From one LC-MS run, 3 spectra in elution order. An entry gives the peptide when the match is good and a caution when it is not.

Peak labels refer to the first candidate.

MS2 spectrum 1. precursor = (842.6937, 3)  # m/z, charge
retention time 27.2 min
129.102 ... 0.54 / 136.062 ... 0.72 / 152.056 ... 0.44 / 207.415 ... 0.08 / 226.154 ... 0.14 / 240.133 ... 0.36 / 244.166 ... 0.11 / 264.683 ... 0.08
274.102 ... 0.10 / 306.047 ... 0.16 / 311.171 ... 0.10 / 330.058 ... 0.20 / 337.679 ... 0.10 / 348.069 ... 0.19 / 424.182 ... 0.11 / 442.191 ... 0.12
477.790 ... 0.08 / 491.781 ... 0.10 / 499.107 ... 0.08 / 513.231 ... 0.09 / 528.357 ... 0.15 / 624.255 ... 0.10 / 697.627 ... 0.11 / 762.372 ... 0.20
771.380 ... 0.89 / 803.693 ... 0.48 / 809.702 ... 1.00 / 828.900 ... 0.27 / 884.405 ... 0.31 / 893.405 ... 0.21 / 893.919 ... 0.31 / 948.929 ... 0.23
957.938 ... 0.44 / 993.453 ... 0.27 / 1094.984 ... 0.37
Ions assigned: none made
Best hit: no peptide assigned
Observed mass: 2525.059 Da

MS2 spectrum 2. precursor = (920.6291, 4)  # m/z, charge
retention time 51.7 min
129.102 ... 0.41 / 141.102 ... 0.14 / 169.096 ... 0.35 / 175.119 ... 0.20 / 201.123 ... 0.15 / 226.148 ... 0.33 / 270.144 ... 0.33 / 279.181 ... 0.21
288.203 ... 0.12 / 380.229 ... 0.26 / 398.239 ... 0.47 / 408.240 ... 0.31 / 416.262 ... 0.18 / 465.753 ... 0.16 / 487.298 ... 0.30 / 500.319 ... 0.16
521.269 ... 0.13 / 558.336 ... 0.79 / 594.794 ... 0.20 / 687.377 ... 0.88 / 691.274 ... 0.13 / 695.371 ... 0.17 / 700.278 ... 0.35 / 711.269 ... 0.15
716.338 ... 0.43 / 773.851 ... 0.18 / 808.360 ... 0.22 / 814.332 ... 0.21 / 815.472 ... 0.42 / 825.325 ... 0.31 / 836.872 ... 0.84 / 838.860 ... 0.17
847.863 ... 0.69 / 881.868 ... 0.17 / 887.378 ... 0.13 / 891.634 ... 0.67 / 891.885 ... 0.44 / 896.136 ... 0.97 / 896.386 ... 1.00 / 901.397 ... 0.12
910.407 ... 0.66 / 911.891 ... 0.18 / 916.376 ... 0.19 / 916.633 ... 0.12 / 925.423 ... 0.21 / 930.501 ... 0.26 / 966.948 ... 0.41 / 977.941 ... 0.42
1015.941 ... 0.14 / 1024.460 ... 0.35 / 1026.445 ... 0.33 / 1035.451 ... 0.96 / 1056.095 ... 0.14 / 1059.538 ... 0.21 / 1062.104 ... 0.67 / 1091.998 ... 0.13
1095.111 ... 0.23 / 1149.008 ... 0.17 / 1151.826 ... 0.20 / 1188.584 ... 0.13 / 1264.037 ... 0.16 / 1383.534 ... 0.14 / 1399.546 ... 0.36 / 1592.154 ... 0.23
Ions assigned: none made
Best hit: not identified
Observed mass: 3678.487 Da

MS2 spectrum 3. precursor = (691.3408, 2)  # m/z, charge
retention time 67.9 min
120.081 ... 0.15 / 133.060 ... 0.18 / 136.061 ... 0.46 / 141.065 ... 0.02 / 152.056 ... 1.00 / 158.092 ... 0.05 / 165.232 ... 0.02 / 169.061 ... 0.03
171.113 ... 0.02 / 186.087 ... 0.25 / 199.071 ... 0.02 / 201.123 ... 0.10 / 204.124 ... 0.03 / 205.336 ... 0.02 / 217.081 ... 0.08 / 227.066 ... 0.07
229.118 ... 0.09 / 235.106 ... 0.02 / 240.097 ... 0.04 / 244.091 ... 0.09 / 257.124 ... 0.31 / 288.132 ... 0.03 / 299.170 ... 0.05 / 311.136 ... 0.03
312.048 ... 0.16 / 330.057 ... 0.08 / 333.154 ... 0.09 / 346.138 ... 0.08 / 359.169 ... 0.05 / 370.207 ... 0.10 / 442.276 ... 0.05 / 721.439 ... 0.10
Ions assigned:
186.087 b2
257.124 b3
370.207 b4
169.061 b2-NH3
240.097 b3-NH3
158.092 a2
299.170 int(NAL)
Best hit: ANALYTHS[Phospho]RLR - very low; else ANALY[Phospho]THSRLR - very low; else ANALYT[Phospho]HSRLR - very low
Localization is not certain.
Observed mass: 1380.667 Da

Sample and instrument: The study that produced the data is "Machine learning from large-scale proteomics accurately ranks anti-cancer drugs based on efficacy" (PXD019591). Sample organism: Homo sapiens. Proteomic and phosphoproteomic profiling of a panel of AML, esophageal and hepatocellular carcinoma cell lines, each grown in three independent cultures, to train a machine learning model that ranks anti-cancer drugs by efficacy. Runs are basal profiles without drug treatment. Sample conditions: material: cancer cell line. The digest was prepared with trypsin. MS/MS acquired on Q Exactive Plus.